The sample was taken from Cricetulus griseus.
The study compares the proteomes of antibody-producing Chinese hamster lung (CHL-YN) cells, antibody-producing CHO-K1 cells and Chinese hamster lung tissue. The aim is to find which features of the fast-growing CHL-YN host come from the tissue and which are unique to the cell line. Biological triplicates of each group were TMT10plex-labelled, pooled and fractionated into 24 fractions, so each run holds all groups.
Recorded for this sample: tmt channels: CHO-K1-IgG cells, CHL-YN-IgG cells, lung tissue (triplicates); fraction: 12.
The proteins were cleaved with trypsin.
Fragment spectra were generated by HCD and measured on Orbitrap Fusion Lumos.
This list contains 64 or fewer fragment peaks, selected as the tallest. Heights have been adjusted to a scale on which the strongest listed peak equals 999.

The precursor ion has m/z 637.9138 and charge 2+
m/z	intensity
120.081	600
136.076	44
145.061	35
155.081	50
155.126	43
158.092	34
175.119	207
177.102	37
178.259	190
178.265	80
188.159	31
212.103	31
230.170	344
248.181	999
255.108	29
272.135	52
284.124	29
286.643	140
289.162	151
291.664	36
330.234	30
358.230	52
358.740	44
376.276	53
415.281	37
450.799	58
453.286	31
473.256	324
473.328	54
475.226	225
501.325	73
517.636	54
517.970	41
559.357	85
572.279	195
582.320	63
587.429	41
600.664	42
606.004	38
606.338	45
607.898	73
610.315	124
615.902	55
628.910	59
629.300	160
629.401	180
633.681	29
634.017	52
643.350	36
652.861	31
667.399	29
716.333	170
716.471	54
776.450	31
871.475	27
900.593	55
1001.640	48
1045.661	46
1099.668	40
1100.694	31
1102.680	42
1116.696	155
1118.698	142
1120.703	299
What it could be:
1. (+229.16)-K(+229.16)ELATVR (0.90)
PTMs: a TMT 6/10/11-plex tag on the N-terminus and a TMT 6/10/11-plex tag on K1; Formula: C51[13C]8H105N13[15N]2O15; Calculated mass: 1273.8124 Da; Precursor error: +0.5 ppm; Bonds covered: 5 of 6; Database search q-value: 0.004; Measured neutral mass: 1273.813 Da; Order not fixed by the main ion series: L3-A4
Fragment matches: y_1-NH3 158.092 | y_1 175.119 | intact tag 230.170 | b_4++ 450.799 | b_5++ 501.325 | y_5 559.357 | b_1 587.429 | prec-H2O++ 628.910 | prec-NH3++ 629.401 | b_2 716.471 | b_4 900.593 | b_5 1001.640